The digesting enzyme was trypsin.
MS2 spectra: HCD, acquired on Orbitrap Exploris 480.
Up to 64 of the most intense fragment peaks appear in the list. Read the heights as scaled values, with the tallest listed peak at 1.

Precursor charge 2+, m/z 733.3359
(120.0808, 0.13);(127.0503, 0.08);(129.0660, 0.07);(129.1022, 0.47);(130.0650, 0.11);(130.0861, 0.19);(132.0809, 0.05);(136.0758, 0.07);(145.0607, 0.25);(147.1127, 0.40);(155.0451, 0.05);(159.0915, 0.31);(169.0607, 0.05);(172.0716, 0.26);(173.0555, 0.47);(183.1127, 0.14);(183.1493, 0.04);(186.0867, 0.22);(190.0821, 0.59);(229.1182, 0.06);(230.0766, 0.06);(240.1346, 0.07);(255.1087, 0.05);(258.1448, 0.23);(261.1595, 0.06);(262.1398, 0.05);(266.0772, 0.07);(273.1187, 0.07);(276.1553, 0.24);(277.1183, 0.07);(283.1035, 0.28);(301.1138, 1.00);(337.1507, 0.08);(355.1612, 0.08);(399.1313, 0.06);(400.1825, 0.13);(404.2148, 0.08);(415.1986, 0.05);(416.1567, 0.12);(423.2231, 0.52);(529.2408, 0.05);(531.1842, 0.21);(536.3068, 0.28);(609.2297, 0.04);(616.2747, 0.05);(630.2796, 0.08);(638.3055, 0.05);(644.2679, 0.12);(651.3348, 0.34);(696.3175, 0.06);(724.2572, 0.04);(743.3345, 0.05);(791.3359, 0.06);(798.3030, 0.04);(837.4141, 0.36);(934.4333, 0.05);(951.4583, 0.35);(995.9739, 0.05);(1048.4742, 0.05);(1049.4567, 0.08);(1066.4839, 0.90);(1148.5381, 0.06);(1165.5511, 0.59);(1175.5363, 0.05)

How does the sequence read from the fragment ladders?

The precursor at m/z 733.3359, charge 2+, has a neutral mass of 1464.657 Da.

Series: y; read from: C-terminus; start: water plus a proton (19.018):
y1 147.1127: +128.0949 = K
y2 276.1553: +129.0426 = E
y3 423.2231: +147.0678 = F
y4 536.3068: +113.0837 = L/I
y5 651.3348: +115.0280 = D
y6 837.4141: +186.0793 = W
y7 951.4583: +114.0442 = N
y8 1066.4839: +115.0256 = D
y9 1165.5511: +99.0672 = V
Between the last y ion and the whole peptide (MH+): 300.11 = possibly H + Y, or N + W (order not shown)

From a start of one proton (1.007), the b ions read from the N-terminal end:
b2 173.0555: +172.0482 = possibly D + G (order not shown)
b3 301.1138: +128.0583 = Q
b4 400.1825: +99.0687 = V

These singly charged ions give only part of the sequence: (172.0482 Da)QVDNWDLFEK. Mass does not tell L from I, so L stands for either.

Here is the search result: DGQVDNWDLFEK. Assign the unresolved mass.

172.0482: DG, 172.048 by calculation
The peptide's calculated mass is 1464.652 Da.

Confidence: 0.99
Interpreted peaks: y(1) = 147.1127, y(2) = 276.1553, y(3) = 423.2231, y(4) = 536.3068, y(5) = 651.3348, y(6) = 837.4141, y(7) = 951.4583, y(8) = 1066.4839, y(9) = 1165.5511, b(2) = 173.0555, b(3) = 301.1138, b(4) = 400.1825, y(1)-H2O = 129.1022, y(1)-NH3 = 130.0861, y(2)-H2O = 258.1448, y(7)-NH3 = 934.4333, y(8)-H2O = 1048.4742, y(8)-NH3 = 1049.4567, y(10)-H2O++ = 638.3055, b(2)-H2O = 155.0451, b(3)-H2O = 283.1035, b(7)-NH3 = 798.3030, a(2) = 145.0607, a(3) = 273.1187, GQ internal = 186.0867, DL internal = 229.1182, DN internal = 230.0766, LF internal = 261.1595, FE internal = 277.1183, WDL internal = 415.1986, DNW internal = 416.1567, NWDL internal = 529.2408, DNWD internal = 531.1842, F immonium = 120.0808, W immonium = 159.0915